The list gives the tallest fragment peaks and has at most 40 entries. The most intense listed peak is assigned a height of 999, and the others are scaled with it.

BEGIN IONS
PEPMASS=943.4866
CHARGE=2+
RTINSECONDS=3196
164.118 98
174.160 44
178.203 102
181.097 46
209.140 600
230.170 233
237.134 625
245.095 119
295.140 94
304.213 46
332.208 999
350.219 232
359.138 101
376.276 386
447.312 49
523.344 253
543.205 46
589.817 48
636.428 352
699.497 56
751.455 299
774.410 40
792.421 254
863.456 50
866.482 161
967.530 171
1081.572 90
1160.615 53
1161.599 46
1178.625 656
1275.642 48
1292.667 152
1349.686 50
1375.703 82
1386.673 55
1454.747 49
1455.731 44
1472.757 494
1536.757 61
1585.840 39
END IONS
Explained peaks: 332.208: b3-H2O, 1178.625: y8, 237.134: b2, 209.140: a2, 1472.757: y11-CH4SO, 376.276: y1, 636.428: y3, 751.455: y4, 523.344: y2, 230.170: whole tag, 350.219: b3, 967.530: y6, 866.482: y5, 1292.667: y9, 245.095: internal PM[Oxidation], 359.138: internal PM[Oxidation]N, 1081.572: y7, 1375.703: y10-CH4SO, 1536.757: y11, 1160.615: y8-H2O, 1275.642: y9-NH3, 589.817: y8^2+, 1161.599: y8-NH3, 543.205: internal PNTDD, 1585.840: y12-CH4SO
Ranking:
1. HVIPM[Oxidation]NPNTDDLFK[TMT6plex]	90%
2. HVIP[Oxidation]MNPNTDDLFK[TMT6plex]	5%
The fragments leave the site open.
Modifications: oxidation on M5 and a TMT 6/10/11-plex tag on K14; Error: -1.1 ppm; Intensity explained: 85%; Cleavages seen: 11 of 13; Protein's organism: Mus musculus; Measured neutral mass: 1884.959 Da

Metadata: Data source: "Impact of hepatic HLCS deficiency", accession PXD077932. Sample species: Mus musculus. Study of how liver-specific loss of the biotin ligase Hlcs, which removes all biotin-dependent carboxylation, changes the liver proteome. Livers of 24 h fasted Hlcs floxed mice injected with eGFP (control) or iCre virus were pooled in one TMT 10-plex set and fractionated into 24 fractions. The sample: run type: fraction series; material: liver; genotype: Hlcs floxed; time: 24 h fasted; tmt mix: eGFP-injected control and iCre-injected Hlcs liver knockout; fraction: 18. Proteins were digested with trypsin. The fragmentation method was HCD, and the measurements were made on Orbitrap Fusion Lumos.